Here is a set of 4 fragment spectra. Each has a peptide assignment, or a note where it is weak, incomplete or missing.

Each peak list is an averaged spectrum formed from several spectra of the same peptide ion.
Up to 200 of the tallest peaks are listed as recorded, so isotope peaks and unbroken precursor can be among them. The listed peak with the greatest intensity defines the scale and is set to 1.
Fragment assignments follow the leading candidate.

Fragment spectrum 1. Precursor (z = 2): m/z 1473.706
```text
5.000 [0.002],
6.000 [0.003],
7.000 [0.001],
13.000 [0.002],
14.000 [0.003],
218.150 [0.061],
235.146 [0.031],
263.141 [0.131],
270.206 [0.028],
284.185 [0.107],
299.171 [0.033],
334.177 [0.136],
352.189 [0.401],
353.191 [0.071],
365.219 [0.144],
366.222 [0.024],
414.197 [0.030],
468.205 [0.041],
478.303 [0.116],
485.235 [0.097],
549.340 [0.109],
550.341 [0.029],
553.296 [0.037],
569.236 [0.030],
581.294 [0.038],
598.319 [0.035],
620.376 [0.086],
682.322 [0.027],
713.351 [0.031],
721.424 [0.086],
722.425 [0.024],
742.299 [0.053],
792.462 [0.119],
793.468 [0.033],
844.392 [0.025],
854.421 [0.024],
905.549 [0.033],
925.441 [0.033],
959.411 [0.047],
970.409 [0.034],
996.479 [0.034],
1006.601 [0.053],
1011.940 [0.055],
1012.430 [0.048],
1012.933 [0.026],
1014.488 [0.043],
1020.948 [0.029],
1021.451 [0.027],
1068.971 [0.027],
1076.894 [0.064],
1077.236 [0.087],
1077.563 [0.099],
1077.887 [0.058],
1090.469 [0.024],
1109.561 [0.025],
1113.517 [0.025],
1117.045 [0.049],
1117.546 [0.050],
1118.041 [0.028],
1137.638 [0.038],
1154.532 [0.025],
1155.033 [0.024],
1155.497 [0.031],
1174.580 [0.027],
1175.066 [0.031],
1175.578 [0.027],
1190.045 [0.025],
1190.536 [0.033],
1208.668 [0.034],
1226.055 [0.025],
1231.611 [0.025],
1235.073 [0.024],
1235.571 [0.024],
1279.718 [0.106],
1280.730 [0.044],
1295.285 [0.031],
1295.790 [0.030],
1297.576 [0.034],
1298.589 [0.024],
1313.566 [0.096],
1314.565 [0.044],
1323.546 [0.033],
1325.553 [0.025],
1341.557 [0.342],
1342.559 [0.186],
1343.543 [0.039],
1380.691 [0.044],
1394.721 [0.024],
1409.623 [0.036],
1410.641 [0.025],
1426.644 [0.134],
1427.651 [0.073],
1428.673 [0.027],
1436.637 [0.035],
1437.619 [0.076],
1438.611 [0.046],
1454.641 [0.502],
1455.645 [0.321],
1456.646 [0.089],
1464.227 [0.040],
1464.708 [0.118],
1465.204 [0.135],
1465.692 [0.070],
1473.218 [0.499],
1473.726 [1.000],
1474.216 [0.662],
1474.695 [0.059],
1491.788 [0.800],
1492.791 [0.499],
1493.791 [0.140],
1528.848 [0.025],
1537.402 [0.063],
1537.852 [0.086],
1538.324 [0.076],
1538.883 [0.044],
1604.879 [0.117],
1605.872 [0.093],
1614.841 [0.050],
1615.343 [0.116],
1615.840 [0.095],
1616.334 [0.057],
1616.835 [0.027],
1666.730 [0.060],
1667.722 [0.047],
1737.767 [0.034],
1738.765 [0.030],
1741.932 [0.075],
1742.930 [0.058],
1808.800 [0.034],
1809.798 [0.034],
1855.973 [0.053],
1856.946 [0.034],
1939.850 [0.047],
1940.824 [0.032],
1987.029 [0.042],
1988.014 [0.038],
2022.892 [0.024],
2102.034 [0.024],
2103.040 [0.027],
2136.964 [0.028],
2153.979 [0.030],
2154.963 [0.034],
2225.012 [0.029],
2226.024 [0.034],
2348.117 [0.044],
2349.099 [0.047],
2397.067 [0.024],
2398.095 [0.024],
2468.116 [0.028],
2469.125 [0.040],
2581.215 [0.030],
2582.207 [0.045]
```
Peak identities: y(2) +AK = 218.150 | y(3) +F = 365.219 | y(4) +L = 478.303 | y(5) +A = 549.340 | y(6) +A = 620.376 | y(7) +T = 721.424 | y(8) +A = 792.462 | y(9) +I = 905.549 | y(10) +T = 1006.601 | y(11) +M = 1137.638 | y(12) +A = 1208.668 | y(13) +A = 1279.718 | y(14) +D = 1394.721 | y(15) +P = 1491.788 | y(16) +I = 1604.879 | y(17) +H = 1741.932 | y(18) +N[+0.9840] = 1856.946 | y(22)^2+ = 1175.066 | y(23)^2+ +I = 1231.611 | y(26)^2+ +LNA = 1380.691 | b(4) = 414.197 | b(5) +A = 485.235 | b(6) +I = 598.319 | b(7) +D = 713.351 | b(8) +M = 844.392 | b(9) +D = 959.411 | b(10) +M = 1090.469 | b(18) = 1940.824 | b(21)^2+ +TIA = 1113.517 | b(24)^2+ +TAA = 1235.073 | b(5)-17 = 468.205 | b(6)-17 = 581.294 | b(13)-18 = 1437.619 | b(20)-18 = 2136.964 | b(20)-18^2+ = 1068.971 | b(22)-17^2+ = 1155.497 | b(24)-18^2+ = 1226.055 | precursor-18^2+ = 1464.708 | precursor^2+ = 1473.726 | internal LNA = 299.171 | y(3) 13C = 366.222 | y(5) 13C = 550.341 | y(7) 13C = 722.425 | y(8) 13C = 793.468 | y(22)^2+ 13C = 1175.578 | b(24)^2+ 13C = 1235.571 | y(13) 13C = 1280.730 | b(13)-18 13C = 1438.611 | precursor-18^2+ 13C = 1465.204 | precursor-18^2+ 13C2 = 1465.692 | precursor^2+ 13C = 1474.216 | precursor^2+ 13C2 = 1474.695 | y(15) 13C = 1492.791 | y(15) 13C2 = 1493.791 | y(16) 13C = 1605.872 | y(17) 13C = 1742.930
Peptide call: GELNAIDMDMN[+0.9840]HIPDAAMTIATAALFAK 99%
Explained intensity: 49% | Protein match: 3-phosphoshikimate 1-carboxyvinyltransferase (aroA, P0A6D3)

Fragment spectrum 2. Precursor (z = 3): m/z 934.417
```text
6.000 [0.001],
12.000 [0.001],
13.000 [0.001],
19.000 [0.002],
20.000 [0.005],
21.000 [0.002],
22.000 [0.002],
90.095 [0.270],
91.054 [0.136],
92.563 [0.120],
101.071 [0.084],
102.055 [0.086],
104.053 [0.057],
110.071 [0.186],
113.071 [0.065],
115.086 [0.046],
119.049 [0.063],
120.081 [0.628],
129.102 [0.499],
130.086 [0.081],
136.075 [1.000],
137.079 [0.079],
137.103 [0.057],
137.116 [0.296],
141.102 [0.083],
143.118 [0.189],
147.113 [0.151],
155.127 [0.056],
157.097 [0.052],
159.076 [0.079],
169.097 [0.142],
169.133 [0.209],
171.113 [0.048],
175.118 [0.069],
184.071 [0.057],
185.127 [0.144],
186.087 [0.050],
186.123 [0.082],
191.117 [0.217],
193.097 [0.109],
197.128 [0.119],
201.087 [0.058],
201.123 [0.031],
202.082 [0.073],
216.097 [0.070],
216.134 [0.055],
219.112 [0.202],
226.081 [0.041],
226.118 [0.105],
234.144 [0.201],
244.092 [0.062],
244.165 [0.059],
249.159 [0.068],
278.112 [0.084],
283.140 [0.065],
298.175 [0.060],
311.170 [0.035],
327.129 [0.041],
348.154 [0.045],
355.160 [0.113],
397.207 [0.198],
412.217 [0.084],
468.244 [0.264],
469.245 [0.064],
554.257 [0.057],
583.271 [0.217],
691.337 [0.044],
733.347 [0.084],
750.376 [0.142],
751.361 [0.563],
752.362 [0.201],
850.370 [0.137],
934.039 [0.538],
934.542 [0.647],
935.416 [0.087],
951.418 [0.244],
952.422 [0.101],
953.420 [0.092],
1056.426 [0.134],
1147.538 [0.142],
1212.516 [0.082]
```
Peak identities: y(1) +K = 147.113 | y(2) +S = 234.144 | y(3) +Y = 397.207 | y(4) +A = 468.244 | y(5) +N[+0.9840] = 583.271 | y(7) +PA = 751.361 | y(10) +CSD = 1056.426 | y(12) +GV = 1212.516 | b(2) +FA = 219.112 | b(3) +E = 348.154 | b(6) +NKT = 691.337 | b(10)^2+ = 554.257 | y(1)-18 = 129.102 | y(1)-17 = 130.086 | y(2)-18 = 216.134 | y(7)-18 = 733.347 | a(2) = 191.117 | internal PA-28 = 141.102 | internal GV = 157.097 | internal PA = 169.097 | internal NS-18 = 184.071 | internal AE = 201.087 | internal NS = 202.082 | internal SQ = 216.097 | internal EN-18 = 226.081 | internal EN = 244.092 | internal GYG = 278.112 | internal PAN[+0.9840]A = 355.160 | immonium Q = 101.071 | immonium E = 102.055 | immonium F = 120.081 | immonium Y = 136.075 | immonium Y 13C = 137.079 | y(4) 13C = 469.245 | y(7) 13C = 752.362
Peptide call: FAENKTSQNSVYGYGVCSDPAN[+0.9840]AYSK 90%
Explained intensity: 54% | Protein match: Ferrichrome outer membrane transporter/phage receptor (fhuA, P06971)

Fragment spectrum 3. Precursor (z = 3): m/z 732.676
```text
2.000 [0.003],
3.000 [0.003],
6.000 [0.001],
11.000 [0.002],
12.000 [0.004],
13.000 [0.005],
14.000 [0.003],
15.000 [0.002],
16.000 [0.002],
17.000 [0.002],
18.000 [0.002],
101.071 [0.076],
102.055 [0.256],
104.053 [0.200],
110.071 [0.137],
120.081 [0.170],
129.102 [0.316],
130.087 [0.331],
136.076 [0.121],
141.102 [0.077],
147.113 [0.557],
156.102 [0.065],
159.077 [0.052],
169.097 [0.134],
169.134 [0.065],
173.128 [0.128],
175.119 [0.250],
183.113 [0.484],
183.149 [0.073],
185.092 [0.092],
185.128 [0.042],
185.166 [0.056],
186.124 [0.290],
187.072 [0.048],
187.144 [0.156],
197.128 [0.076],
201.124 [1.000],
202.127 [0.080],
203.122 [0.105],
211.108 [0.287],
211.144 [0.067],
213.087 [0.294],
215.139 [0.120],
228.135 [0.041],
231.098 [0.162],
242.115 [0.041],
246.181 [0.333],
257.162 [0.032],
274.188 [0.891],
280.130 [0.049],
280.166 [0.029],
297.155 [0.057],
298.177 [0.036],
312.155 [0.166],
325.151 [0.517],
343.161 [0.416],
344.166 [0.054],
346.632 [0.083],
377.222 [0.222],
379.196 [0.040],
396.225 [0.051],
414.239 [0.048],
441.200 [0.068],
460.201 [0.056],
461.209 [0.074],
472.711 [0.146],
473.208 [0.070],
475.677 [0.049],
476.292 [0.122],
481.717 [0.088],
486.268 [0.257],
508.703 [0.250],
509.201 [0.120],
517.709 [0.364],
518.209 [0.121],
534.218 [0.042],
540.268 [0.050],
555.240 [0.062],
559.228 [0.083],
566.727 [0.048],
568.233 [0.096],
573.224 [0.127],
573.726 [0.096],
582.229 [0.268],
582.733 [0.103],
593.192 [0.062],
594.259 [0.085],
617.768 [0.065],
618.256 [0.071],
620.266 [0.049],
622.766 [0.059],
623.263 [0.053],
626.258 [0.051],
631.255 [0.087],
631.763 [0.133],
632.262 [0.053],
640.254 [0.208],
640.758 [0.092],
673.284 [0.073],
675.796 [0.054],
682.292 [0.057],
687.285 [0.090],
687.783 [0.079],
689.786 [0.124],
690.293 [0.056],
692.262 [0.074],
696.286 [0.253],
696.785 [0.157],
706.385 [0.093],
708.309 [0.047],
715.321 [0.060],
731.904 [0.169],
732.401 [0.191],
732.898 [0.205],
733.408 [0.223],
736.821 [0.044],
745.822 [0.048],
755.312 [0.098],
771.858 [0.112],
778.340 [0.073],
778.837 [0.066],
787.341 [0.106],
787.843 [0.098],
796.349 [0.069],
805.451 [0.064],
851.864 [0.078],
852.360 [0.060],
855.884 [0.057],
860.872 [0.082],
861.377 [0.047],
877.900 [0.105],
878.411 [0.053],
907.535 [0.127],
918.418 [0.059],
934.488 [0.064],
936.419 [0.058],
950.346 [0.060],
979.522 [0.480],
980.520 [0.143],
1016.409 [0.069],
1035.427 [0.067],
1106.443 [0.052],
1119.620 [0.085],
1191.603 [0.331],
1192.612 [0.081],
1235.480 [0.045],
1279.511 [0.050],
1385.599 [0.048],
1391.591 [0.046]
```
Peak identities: y(1) +K = 147.113 | y(2) +V = 246.181 | y(3) +M = 377.222 | y(4) +V = 476.292 | y(6) +TE = 706.385 | y(7) +V = 805.451 | y(8) +E = 934.488 | y(13)^2+ = 715.321 | y(14)^2+ +I = 771.858 | y(16)^2+ +PD = 877.900 | b(3) +EVN = 343.161 | b(13) = 1391.591 | y(1)-18 = 129.102 | y(1)-17 = 130.087 | y(17)-18^2+ = 918.418 | b(2)-18 = 211.108 | b(3)-18 = 325.151 | b(10)-18 = 1016.409 | a(1) = 102.055 | a(2) = 201.124 | internal IGG = 228.135 | internal VPD = 312.155 | internal TEVM = 461.209 | internal PDIGGD[+37.9559] = 593.192 | immonium M = 104.053 | a(2) 13C = 202.127 | b(3) 13C = 344.166 | y(16)^2+ 13C = 878.411
Peptide call: EVNVPDIGGDEVEVTEVMVK plus a potassium ion in place of a proton (+37.956 Da), site not determined 99%
Protein match: Dihydrolipoyllysine-residue acetyltransferase component of pyruvate dehydrogenase complex (aceF, P06959)

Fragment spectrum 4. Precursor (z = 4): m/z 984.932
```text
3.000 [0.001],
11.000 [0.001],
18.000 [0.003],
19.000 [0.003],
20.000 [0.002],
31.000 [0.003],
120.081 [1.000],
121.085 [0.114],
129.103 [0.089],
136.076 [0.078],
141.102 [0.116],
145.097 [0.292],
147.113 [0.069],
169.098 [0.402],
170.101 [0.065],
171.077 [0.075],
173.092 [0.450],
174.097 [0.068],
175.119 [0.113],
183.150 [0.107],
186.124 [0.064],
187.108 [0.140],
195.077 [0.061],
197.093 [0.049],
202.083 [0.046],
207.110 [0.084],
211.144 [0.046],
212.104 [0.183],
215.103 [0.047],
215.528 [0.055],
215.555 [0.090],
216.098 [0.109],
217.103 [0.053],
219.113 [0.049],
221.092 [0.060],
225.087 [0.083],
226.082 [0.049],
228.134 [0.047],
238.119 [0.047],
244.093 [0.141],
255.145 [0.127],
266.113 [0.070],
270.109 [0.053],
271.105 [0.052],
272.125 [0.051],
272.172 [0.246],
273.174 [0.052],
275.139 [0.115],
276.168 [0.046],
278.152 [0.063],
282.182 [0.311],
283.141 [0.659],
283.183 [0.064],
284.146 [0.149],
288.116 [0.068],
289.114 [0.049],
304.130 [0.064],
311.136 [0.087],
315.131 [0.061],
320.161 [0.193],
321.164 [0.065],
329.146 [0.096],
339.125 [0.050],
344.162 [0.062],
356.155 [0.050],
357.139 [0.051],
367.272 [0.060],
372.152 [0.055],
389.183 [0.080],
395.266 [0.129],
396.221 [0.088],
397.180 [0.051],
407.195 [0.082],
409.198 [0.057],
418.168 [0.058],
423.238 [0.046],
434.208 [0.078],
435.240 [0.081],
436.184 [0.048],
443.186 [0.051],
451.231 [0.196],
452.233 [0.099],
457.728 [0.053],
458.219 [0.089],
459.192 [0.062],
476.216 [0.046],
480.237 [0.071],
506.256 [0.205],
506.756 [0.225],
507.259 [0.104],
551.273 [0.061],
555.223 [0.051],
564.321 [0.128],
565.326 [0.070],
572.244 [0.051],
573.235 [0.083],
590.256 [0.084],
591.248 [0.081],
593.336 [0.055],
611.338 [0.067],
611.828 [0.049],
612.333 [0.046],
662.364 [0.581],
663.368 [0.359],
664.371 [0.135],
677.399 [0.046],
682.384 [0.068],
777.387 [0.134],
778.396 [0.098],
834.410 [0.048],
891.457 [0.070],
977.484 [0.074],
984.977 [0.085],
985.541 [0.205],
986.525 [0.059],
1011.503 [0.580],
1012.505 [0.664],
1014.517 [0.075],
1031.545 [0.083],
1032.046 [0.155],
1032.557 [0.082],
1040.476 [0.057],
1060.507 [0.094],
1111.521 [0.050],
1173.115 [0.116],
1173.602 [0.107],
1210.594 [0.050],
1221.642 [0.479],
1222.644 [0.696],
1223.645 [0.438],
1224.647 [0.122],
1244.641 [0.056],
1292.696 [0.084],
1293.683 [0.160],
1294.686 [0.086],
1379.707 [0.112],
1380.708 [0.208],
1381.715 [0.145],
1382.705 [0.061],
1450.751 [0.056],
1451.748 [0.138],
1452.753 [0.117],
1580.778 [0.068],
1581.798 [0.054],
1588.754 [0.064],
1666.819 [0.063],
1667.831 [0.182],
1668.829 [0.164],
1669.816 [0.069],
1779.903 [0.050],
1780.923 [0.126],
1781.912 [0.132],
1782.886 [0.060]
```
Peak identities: y(1) +K = 147.113 | y(2) +M = 278.152 | y(3) +M = 409.198 | y(4) +A = 480.237 | y(5) +A = 551.273 | y(10) = 1040.476 | y(11) +A = 1111.521 | y(12) +V = 1210.594 | y(14) +GI = 1380.708 | b(3) +GDV = 272.125 | y(1)-18 = 129.103 | y(8)-18 = 834.410 | immonium F = 120.081 | immonium Y = 136.076 | immonium F 13C = 121.085 | y(14) 13C = 1381.715 | y(14) 13C2 = 1382.705
Peptide call: GDVNEETFN[+0.9840]EAYMMHTTTSPHYGIVASTETAAAMMK 50%; or GDVN[+0.9840]EETFNEAYMMHTTTSPHYGIVASTETAAAMMK 40%
These differ only in where the modification sits.
Protein match: Inducible lysine decarboxylase (cadA, P0A9H3)

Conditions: The sample under study is from Escherichia coli. Note that fragmentation was by HCD.